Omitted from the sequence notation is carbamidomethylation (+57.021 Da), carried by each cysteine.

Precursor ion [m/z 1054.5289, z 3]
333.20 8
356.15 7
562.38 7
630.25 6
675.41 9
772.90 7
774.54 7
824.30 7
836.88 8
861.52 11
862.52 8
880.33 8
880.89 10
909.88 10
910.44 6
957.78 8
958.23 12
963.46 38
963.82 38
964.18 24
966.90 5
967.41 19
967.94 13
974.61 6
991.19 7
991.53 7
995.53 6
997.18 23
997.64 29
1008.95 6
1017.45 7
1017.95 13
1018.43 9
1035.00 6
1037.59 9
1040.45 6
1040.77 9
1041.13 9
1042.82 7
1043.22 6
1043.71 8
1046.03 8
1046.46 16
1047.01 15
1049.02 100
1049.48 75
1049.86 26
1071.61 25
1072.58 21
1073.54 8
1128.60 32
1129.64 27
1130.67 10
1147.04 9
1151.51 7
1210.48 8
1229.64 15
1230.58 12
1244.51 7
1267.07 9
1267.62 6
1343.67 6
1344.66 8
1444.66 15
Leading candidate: [Acetyl]-MTPEELQKREEEEFNTGPLSVLTQSVK
Confidence: 0.99
Next best: none close
Modifications: acetylation on the N-terminus
Precursor error: +1.6 ppm
Share of listed intensity explained: 37%
Backbone bonds with an ion: 14 of 26
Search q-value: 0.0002
Species: Homo sapiens
Measured neutral mass: 3160.565 Da
Peak identities:
333.20 8 y3
356.15 7 none
562.38 7 y5
630.25 6 b5
675.41 9 y6
772.90 7 none
774.54 7 y7
824.30 7 none
836.88 8 none
861.52 11 y8
862.52 8 none
880.33 8 none
880.89 10 none
909.88 10 b14^2
910.44 6 none
957.78 8 none
958.23 12 none
963.46 38 y25^3
963.82 38 none
964.18 24 none
966.90 5 b15^2
967.41 19 none
967.94 13 none
974.61 6 y9
991.19 7 none
991.53 7 none
995.53 6 none
997.18 23 y26^3
997.64 29 none
1008.95 6 none
1017.45 7 none
1017.95 13 b16^2
1018.43 9 none
1035.00 6 none
1037.59 9 none
1040.45 6 none
1040.77 9 none
1041.13 9 none
1042.82 7 none
1043.22 6 none
1043.71 8 none
1046.03 8 none
1046.46 16 b17^2
1047.01 15 none
1049.02 100 none
1049.48 75 none
1049.86 26 none
1071.61 25 y10
1072.58 21 y10 isotope
1073.54 8 none
1128.60 32 y11
1129.64 27 y11 isotope
1130.67 10 none
1147.04 9 none
1151.51 7 none
1210.48 8 y21^2
1229.64 15 y12
1230.58 12 y12 isotope
1244.51 7 none
1267.07 9 y22^2
1267.62 6 b10-NH3
1343.67 6 y13
1344.66 8 none
1444.66 15 y25^2

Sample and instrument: The sample was prepared from Homo sapiens. Digestion: trypsin. How were the spectra acquired? On Orbitrap Fusion Lumos, using HCD. MS2 resolution: low (0.5 m/z tolerance).